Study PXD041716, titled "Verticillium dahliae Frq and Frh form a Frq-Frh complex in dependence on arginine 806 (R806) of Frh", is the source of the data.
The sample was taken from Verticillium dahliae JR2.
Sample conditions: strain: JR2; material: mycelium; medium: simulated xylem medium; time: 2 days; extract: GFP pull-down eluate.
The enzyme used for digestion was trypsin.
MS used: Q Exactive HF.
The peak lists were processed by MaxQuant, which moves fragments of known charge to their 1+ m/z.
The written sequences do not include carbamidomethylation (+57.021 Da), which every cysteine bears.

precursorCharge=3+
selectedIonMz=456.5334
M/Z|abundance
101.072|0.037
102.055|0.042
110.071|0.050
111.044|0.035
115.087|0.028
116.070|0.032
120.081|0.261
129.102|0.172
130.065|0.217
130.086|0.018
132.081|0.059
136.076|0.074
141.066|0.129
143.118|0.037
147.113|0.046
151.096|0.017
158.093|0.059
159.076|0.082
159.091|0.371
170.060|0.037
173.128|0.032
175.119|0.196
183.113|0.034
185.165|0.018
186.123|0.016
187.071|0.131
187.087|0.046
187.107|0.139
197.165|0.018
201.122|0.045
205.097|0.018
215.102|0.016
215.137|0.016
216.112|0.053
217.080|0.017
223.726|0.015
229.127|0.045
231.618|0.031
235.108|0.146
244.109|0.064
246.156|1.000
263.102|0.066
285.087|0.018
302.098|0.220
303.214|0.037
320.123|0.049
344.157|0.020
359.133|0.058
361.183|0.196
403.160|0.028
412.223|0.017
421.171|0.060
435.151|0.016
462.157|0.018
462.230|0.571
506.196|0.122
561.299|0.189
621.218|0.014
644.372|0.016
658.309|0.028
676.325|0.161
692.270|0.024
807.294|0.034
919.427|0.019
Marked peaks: 175.119 -> y1 +R | 246.156 -> y2 +A | 361.183 -> y3 +D | 462.230 -> y4 +T | 231.618 -> y4 2+ | 561.299 -> y5 +V | 676.325 -> y6 +D | 919.427 -> y8 +GW | 187.071 -> b2 +AD | 302.098 -> b3 +D | 692.270 -> b6 +FGW | 807.294 -> b7 +D | 158.093 -> y1-NH3 | 229.127 -> y2-NH3 | 344.157 -> y3-NH3 | 658.309 -> y6-H2O | 159.076 -> a2 | 173.128 -> int. VT-CO | 183.113 -> int. VT-H2O | 187.107 -> int. DV-CO | 201.122 -> int. VT | 205.097 -> int. FG | 215.102 -> int. DV | 216.112 -> int. GW-CO | 217.080 -> int. TD | 235.108 -> int. DF-CO | 244.109 -> int. GW | 263.102 -> int. DF | 320.123 -> int. DFG | 359.133 -> int. GWD | 435.151 -> int. DDFG | 120.081 -> immonium F | 159.091 -> immonium W
Candidate: ADDFGWDVTDAR
Estimated probability: 99%
PTMs: none
Monoisotopic mass: 1366.5790 Da
Mass error: -0.4 ppm
Bond coverage: 9 of 11
Cleavage: one end was not made by the enzyme
Order not fixed by the main ion series: A1-D2, G5-W6